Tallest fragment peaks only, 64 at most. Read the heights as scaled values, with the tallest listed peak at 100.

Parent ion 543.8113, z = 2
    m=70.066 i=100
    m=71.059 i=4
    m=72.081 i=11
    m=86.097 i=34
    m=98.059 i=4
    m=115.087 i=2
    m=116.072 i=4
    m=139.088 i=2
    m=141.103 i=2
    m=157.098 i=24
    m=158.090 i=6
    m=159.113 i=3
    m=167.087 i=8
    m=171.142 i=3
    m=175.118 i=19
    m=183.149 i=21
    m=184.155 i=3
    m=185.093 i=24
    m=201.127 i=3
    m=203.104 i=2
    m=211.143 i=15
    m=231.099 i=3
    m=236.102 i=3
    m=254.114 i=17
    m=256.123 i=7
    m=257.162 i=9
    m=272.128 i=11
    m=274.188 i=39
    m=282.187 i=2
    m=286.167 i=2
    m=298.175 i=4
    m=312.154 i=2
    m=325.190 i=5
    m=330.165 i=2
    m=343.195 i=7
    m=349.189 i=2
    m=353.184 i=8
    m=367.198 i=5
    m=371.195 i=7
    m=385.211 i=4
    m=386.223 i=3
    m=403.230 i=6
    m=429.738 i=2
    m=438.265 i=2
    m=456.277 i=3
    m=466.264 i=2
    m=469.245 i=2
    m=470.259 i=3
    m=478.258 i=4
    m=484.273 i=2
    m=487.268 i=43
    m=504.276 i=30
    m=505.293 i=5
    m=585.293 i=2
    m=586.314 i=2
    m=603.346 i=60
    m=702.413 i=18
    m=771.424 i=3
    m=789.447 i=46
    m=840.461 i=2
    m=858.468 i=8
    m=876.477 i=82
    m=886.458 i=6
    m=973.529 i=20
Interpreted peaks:
175.118 → y1 +R
274.188 → y2 +V
403.230 → y3 +E
504.276 → y4 +T
603.346 → y5 +V
702.413 → y6 +V
789.447 → y7 +S
876.477 → y8 +S
973.529 → y9 +P
487.268 → y9++
211.143 → b2 +LP
298.175 → b3 +S
385.211 → b4 +S
484.273 → b5 +V
158.090 → y1-NH3
257.162 → y2-NH3
586.314 → y5-NH3
343.195 → y6-NH3++
386.223 → y7-H2O++
858.468 → y8-H2O
429.738 → y8-H2O++
478.258 → y9-H2O++
367.198 → b4-H2O
466.264 → b5-H2O
183.149 → a2
456.277 → a5
157.098 → PS-CO internal
185.093 → PS internal
201.127 → VT internal
203.104 → TE-CO internal
231.099 → TE internal
254.114 → PSS-H2O internal
272.128 → PSS internal
312.154 → VTE-H2O internal
330.165 → VTE internal
371.195 → PSSV internal
470.259 → PSSVV internal
70.066 → imm(P)
72.081 → imm(V)
86.097 → imm(L/I)
184.155 → a2 13C
Leading candidate: LPSSVVTEVR - 0.99
Modifications: none; Molecular formula: C47H83N13O16; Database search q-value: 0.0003; Observed mass: 1085.608 Da; Order not fixed by the main ion series: none

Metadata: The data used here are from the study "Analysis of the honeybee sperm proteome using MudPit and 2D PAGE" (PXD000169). Species of origin: Apis mellifera. The study catalogues the proteins of honeybee sperm. Sperm was separated from seminal fluid of pooled ejaculates from sexually mature males and analysed by 2D PAGE with LC-MS of spots and by gel-free MudPIT. Experimental condition: material: sperm; time: adult male, 2-3 weeks after emergence; method: MudPIT, strong cation exchange then C18, Agilent QTOF. The peptides result from digestion with trypsin.